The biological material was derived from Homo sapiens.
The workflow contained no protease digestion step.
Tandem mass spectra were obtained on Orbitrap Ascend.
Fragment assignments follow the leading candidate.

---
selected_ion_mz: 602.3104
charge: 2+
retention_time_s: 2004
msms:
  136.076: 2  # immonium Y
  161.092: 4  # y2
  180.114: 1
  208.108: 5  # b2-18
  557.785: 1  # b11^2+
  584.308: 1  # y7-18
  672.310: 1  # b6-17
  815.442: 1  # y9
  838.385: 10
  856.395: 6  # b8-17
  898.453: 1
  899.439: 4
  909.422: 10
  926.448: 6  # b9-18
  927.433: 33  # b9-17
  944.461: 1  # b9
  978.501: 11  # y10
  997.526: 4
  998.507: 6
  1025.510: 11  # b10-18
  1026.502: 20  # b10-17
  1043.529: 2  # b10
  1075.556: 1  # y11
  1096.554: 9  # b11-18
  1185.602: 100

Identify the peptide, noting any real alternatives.
  QPYGRSPSAVAA [near certain, 99%]

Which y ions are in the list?
y2, y9, y10 and y11.

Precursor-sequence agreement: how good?
The expected m/z is 602.3095, making the error +1.5 ppm.